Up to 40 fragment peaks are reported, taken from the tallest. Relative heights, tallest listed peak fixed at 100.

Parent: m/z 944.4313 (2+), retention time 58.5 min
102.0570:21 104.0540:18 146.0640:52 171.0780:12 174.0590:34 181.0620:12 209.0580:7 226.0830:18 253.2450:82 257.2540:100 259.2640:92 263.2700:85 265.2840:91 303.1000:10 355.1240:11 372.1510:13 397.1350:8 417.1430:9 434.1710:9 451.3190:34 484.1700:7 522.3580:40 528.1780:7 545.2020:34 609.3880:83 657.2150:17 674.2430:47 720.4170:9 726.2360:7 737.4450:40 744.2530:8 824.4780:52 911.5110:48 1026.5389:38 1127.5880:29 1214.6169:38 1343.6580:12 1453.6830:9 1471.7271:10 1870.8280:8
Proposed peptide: [+42.0106]-MENQESTDSSQSAK[+304.2071] [0.99]
Modifications: acetylation on the N-terminus and a TMTpro tag on K14
Error: -0.4 ppm
Cleavages seen: 13 of 13
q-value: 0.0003
From protein: ADP-sugar pyrophosphatase (Nudt5, A0A8C2LLD2)
Species: Cricetulus griseus
Neutral mass: 1886.848 Da
Peak annotations:
609.3880 y3
824.4780 y5
146.0640 a1
911.5110 y6
674.2430 b5
737.4450 y4
522.3580 y2
1026.5389 y7
1214.6169 y9
545.2020 b4
451.3190 y1
174.0590 b1
1127.5880 y8
104.0540 imm M
657.2150 b5-NH3
372.1510 internal-ENQ
1343.6580 y10
303.1000 b2
1471.7271 y11
417.1430 b3
720.4170 y4-NH3
744.2530 b6-NH3
528.1780 b4-NH3

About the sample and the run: The biological material was derived from Cricetulus griseus. Cleaved with trypsin. The mass spectrometer used for acquisition was timsTOF Pro.